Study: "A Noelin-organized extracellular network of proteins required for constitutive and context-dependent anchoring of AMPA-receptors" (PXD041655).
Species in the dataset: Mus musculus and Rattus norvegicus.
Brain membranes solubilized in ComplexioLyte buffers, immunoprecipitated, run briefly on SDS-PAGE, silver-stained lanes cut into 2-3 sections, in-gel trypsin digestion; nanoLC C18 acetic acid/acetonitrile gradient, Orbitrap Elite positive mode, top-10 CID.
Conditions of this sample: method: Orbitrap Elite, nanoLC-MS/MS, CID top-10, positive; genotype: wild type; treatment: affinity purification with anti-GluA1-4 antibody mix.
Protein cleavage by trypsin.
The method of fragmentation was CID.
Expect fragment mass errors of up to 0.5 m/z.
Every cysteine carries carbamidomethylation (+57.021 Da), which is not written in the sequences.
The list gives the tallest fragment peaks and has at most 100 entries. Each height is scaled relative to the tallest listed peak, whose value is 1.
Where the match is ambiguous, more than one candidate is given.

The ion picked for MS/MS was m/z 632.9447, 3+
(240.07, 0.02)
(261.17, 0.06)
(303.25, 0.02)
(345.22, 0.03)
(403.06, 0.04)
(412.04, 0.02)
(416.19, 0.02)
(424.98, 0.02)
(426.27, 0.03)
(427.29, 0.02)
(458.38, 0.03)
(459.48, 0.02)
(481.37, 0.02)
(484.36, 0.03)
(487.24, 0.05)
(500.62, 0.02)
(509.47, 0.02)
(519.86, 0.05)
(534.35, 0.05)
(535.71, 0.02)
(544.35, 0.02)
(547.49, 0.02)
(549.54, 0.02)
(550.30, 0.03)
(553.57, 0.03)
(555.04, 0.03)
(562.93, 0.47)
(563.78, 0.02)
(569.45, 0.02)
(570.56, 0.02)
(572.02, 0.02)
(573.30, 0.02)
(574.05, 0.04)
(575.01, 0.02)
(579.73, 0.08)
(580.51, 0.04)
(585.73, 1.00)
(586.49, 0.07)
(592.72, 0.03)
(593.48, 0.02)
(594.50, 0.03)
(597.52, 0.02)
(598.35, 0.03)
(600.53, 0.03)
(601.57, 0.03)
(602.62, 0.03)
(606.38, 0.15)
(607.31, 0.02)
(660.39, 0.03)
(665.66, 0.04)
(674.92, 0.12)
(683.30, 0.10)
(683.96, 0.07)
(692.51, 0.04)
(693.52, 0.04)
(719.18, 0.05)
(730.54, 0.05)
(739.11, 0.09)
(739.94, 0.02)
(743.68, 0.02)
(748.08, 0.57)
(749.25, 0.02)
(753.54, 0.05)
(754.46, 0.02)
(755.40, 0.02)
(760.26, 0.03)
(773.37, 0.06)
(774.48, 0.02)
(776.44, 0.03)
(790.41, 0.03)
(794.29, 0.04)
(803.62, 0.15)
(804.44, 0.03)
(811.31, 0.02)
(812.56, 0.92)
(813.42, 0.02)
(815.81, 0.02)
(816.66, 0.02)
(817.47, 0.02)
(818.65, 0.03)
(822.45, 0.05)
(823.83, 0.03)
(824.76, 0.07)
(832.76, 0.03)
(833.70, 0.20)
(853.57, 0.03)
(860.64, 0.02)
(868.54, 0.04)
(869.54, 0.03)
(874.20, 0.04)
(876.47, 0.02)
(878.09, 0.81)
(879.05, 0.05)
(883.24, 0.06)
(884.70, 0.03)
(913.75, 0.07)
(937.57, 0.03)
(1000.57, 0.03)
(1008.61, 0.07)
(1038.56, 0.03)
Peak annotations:
mz,ion
303.25,y2
562.93,y9²⁺
579.73,y14-H2O³⁺
585.73,y14³⁺
683.30,y11²⁺
739.11,y12-H2O²⁺
748.08,y12²⁺
773.37,b7
774.48,b7+i
803.62,y13-H2O²⁺
812.56,y13²⁺
878.09,y14²⁺
Shortlist:
1. AAMEEQLGTCQDMEKR (99%)
Precursor error: -2.8 ppm; Explained intensity: 57%; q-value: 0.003